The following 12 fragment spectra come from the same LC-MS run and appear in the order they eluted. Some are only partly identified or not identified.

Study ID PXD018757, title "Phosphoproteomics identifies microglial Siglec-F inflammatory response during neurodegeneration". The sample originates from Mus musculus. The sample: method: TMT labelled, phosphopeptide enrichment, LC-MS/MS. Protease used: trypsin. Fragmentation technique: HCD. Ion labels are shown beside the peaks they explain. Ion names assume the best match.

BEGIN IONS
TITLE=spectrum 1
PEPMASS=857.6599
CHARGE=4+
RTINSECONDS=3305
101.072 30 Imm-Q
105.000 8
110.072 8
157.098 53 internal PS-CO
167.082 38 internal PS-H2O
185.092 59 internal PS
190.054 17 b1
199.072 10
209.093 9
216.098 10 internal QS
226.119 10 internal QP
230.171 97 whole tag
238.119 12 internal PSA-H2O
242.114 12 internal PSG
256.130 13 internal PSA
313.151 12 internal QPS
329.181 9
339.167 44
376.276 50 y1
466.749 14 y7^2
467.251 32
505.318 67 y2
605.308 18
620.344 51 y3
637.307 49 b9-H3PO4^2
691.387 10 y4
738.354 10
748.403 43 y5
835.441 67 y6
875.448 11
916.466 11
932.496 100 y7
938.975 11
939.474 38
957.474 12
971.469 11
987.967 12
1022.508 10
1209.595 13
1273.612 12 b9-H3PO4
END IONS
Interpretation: (ac)-M(ox)EEGGRDK(tmt)T(ph)PVQSQQPSATTPSGADEK(tmt) [good, 85%] or another sequence or form [speculative, 15%]
Formula: C132[13C]8H230N37[15N]2O56PS
Precursor mass error: +2.6 ppm
Protein: 26S proteasome non-ATPase regulatory subunit 2 (Psmd2, Q8VDM4)
Protein positions: 1-27
Species: Mus musculus

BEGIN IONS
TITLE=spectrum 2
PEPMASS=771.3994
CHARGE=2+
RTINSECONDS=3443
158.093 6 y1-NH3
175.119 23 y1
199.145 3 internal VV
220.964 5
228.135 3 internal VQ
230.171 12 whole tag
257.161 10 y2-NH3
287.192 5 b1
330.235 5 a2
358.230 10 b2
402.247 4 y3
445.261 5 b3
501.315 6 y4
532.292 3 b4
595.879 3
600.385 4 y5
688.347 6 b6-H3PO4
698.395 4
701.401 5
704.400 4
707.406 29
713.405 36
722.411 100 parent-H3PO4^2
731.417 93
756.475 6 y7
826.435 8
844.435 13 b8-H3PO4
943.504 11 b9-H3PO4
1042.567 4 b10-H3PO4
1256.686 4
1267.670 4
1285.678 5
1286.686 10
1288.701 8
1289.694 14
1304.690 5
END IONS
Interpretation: (tmt)-GASSSS(ph)GVVVQVR [tentative, 55%] or (tmt)-GASSS(ph)SGVVVQVR [tentative, 40%]
Protein: Protein stum homolog (Stum, Q0VBF8)
Protein positions: 24-36
Species: Mus musculus

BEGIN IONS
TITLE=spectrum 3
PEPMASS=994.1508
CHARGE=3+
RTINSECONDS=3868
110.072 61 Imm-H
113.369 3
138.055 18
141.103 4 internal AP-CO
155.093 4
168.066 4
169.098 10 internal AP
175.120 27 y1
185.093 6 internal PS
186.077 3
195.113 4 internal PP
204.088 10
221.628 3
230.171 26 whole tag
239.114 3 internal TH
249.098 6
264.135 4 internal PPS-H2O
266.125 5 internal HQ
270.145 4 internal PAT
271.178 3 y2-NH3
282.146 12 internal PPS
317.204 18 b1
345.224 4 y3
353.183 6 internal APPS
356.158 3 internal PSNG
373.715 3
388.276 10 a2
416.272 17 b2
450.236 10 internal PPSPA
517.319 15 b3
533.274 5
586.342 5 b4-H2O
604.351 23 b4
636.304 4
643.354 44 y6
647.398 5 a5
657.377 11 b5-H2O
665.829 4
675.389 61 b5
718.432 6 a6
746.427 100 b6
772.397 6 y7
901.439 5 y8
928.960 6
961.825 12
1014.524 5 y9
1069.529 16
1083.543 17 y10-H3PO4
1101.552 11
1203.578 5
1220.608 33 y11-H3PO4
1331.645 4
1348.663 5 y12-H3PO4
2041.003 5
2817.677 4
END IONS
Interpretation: (tmt)-SVTSAAPPSPATTHQHS(ph)LEEPSNGIR [good, 95%]
Formula: C120[13C]4H200N36[15N]O46P
Precursor mass error: +0.5 ppm
Protein: A-kinase anchor protein 5 (Akap5, D3YVF0)
Protein positions: 254-279
Species: Mus musculus

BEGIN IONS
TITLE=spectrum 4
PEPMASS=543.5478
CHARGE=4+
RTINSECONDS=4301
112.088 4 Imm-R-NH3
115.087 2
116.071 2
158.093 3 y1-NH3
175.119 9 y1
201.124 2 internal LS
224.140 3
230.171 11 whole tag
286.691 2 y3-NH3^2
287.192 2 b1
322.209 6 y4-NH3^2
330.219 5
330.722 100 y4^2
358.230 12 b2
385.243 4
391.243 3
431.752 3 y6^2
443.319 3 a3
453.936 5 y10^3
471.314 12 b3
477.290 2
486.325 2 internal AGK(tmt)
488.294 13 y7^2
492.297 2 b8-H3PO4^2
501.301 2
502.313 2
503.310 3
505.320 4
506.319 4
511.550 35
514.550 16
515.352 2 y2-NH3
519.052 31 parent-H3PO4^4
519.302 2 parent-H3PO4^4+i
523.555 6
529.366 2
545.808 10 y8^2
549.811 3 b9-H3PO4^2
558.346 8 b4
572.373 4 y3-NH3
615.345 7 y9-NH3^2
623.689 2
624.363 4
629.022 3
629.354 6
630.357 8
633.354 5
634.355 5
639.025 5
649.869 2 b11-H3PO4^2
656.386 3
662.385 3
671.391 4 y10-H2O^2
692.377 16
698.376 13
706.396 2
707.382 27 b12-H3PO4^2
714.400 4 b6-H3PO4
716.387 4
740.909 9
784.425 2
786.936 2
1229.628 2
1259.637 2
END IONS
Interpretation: (tmt)-GALSS(ph)SLRDLSDAGK(tmt)R [tentative, 50%] or (tmt)-GALSSS(ph)LRDLSDAGK(tmt)R [tentative, 50%]
Protein: IQ motif and SEC7 domain-containing protein 2 (Iqsec2, Q5DU25)
Protein positions: 1128-1143
Species: Mus musculus

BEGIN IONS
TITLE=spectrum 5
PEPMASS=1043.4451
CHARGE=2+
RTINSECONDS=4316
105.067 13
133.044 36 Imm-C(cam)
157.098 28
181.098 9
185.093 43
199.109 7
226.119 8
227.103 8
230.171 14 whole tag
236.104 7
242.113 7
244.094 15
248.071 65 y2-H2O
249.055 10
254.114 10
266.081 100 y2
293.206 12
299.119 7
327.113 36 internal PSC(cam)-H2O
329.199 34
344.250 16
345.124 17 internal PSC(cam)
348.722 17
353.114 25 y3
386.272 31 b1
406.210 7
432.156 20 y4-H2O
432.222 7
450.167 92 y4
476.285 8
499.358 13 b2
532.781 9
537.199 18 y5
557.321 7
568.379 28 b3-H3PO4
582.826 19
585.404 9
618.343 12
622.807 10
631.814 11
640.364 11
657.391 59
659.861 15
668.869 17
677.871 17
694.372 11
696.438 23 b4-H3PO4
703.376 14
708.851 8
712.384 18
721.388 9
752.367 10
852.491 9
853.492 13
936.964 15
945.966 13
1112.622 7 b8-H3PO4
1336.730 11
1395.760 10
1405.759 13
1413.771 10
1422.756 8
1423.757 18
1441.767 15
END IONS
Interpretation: (tmt)-RLS(ph)QSSLESAT(ph)SPSC(cam)S [speculative, 35%] or (tmt)-RLS(ph)QSSLES(ph)ATSPSC(cam)S [speculative, 30%] or (tmt)-RLS(ph)QSSLESATS(ph)PSC(cam)S [speculative, 20%]
Protein: Regulating synaptic membrane exocytosis protein 3 (Rims3, Q80U57)
Protein positions: 292-307
Species: Mus musculus

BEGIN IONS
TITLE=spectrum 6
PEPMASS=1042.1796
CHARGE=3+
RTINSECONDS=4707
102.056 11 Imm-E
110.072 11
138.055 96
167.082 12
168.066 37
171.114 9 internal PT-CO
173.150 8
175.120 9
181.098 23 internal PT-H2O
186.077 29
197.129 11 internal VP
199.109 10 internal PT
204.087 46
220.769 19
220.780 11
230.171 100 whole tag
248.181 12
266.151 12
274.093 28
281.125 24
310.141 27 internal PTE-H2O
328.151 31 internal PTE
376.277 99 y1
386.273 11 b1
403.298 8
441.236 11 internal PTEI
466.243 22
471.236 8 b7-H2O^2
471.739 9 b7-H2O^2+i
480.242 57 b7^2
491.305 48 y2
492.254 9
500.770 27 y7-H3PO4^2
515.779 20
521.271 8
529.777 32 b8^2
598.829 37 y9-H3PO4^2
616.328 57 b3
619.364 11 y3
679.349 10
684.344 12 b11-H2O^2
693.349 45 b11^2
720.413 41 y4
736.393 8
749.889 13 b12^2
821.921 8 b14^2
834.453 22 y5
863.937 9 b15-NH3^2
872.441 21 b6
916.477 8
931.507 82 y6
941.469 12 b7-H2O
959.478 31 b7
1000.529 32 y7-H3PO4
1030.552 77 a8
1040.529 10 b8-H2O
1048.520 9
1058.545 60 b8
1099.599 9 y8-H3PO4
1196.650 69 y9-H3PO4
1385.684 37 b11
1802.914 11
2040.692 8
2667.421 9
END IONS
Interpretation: (tmt)-RDDGQASVPTEISGTSPVS(ph)PNTQDK(tmt) [firm, 99%]
Formula: C121[13C]8H213N34[15N]2O51P
Precursor mass error: +1.4 ppm
Protein: Bridge-like lipid transfer protein family member 1 (Bltp1, A2AAE1)
Protein positions: 1272-1296
Species: Mus musculus

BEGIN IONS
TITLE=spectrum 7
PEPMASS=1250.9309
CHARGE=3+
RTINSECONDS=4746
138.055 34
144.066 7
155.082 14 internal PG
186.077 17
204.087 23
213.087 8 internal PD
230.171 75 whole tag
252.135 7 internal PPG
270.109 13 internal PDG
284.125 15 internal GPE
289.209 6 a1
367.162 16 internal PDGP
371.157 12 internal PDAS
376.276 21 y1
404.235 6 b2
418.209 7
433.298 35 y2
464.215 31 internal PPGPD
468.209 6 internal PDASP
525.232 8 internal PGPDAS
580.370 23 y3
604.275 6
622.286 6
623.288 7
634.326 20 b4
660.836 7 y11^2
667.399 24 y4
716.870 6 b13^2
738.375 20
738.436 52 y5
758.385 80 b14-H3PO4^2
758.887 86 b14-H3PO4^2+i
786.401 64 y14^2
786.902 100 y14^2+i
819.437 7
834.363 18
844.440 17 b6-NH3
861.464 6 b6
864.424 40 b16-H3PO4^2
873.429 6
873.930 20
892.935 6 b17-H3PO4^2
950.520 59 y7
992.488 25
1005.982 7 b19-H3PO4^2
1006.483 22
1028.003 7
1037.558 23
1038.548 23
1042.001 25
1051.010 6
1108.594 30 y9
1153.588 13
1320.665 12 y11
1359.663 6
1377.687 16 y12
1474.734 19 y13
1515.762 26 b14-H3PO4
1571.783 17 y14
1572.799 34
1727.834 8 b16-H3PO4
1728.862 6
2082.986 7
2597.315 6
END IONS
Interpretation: (tmt)-SSTEARPGTSTAGT(ph)PDGPEAPPGPDASPDASFGK(tmt) [good, 95%]
Formula: C150[13C]8H247N40[15N]2O61P
Precursor mass error: +6.5 ppm
Protein: Membrane-associated phosphatidylinositol transfer protein 1 (Pitpnm1, O35954)
Protein positions: 274-307
Species: Mus musculus

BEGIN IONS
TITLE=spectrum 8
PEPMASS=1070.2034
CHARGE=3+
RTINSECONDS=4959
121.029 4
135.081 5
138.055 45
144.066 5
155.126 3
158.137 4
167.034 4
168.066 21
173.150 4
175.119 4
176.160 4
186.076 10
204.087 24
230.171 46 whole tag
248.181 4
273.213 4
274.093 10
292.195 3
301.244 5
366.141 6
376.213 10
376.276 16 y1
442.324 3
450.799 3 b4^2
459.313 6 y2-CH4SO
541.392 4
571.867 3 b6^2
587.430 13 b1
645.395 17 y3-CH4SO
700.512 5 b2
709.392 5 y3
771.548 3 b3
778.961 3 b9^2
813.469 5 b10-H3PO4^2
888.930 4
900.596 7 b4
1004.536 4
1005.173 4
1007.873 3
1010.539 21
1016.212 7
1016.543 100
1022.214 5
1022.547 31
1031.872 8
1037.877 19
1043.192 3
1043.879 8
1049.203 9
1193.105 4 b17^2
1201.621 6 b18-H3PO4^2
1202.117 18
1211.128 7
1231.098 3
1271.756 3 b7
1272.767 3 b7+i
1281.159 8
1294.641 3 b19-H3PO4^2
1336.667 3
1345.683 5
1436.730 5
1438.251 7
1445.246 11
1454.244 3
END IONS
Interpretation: (tmt)-K(tmt)IAELEEERS(ph)QGSTSNSDWM(ox)K(tmt) [tentative, 60%] or (tmt)-K(tmt)IAELEEERSQGSTS(ph)NSDWM(ox)K(tmt) [speculative, 5%] or (tmt)-K(tmt)IAELEEERSQGS(ph)TSNSDWM(ox)K(tmt) [speculative, 5%] or (tmt)-K(tmt)IAELEEERSQGSTSNS(ph)DWM(ox)K(tmt) [speculative, 5%] or another sequence or form [speculative, 25%]
Protein: Microtubule-associated protein 1B (Map1b, P14873)
Protein positions: 327-347
Species: Mus musculus

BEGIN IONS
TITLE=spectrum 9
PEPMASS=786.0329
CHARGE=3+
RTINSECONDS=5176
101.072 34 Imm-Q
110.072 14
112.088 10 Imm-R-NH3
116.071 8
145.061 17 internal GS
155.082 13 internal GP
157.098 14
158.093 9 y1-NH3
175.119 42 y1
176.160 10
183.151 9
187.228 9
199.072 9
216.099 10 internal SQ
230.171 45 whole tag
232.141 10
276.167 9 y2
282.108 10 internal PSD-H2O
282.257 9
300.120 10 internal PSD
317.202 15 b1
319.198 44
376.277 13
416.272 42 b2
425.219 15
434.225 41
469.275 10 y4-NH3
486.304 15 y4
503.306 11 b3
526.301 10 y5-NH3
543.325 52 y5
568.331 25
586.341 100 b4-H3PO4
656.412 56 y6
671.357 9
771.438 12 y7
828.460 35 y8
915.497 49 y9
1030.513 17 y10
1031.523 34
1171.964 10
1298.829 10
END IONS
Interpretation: (tmt)-SVST(ph)PSDAGSQDSGDLGPLTR [fair, 75%] or (tmt)-SVSTPSDAGS(ph)QDSGDLGPLTR [speculative, 15%] or (tmt)-SVSTPS(ph)DAGSQDSGDLGPLTR [speculative, 5%]
Protein: Cytoplasmic dynein 1 intermediate chain 1 (Dync1i1, O88485)
Protein positions: 85-105
Species: Mus musculus

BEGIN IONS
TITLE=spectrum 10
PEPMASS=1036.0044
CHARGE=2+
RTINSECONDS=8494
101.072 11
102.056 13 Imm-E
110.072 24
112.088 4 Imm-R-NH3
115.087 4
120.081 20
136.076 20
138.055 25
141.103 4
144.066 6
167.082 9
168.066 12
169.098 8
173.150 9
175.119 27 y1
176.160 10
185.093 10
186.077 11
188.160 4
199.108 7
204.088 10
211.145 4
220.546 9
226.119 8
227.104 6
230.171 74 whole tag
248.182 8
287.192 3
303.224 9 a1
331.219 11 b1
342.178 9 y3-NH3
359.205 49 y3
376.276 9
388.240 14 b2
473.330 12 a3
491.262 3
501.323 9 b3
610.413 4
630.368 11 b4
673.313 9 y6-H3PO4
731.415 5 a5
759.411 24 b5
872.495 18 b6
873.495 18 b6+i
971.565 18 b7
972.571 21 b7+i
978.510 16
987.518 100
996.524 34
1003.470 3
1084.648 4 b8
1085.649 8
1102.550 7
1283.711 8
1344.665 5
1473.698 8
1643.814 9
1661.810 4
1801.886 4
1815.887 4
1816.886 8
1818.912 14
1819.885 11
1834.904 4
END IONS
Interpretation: (tmt)-TGLEELVLSEMNS(ph)PSR [firm, 98%]
Formula: C81[13C]4H145N21[15N]O33PS
Precursor mass error: +1.7 ppm
Protein: GRIP1-associated protein 1 (Gripap1, Q8VD04)
Protein positions: 608-623
Species: Mus musculus

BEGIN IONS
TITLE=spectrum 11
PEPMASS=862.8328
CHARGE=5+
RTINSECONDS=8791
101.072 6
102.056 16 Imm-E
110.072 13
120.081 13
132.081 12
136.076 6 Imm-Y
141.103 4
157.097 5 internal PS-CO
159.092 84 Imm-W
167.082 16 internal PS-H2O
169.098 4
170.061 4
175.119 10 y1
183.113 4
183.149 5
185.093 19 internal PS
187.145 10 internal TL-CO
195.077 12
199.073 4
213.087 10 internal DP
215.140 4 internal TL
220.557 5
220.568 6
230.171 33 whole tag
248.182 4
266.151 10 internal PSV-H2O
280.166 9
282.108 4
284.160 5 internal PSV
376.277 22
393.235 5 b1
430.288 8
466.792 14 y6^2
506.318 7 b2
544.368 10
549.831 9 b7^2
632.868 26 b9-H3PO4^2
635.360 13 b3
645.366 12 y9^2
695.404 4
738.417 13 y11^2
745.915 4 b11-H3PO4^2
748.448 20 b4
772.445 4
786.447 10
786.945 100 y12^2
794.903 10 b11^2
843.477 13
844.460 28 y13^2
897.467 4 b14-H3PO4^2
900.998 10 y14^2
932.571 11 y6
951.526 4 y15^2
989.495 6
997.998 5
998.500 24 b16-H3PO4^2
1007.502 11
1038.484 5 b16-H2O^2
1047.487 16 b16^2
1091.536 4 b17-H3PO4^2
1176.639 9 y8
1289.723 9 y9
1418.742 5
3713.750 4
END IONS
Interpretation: (tmt)-YLELPPRPS(ph)PESSESDWETLDPSVLEDASLK(tmt)ER [firm, 99%]
Formula: C181[13C]8H296N43[15N]2O67P
Precursor mass error: +4.4 ppm
Protein: Late secretory pathway protein AVL9 homolog (Avl9, Q80U56)
Protein positions: 316-348
Species: Mus musculus

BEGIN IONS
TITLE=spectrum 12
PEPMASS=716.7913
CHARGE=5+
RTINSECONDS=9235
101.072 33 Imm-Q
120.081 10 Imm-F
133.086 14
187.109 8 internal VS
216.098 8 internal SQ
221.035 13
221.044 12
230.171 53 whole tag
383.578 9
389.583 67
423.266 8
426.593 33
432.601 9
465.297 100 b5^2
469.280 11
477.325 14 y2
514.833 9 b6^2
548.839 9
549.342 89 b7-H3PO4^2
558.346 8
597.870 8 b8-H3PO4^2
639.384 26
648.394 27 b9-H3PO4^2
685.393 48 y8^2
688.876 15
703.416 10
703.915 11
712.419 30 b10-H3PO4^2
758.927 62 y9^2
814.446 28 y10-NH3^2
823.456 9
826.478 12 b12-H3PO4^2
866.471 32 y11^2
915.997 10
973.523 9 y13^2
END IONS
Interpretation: (tmt)-K(tmt)LGGDVS(ph)PTQIDVSQFGSFK(tmt)EDTK(tmt) [good, 95%]
Formula: C145[13C]16H260N33[15N]4O51P
Precursor mass error: +4.4 ppm
Protein: Microtubule-associated protein 1B (Map1b, P14873)
Protein positions: 1491-1514
Species: Mus musculus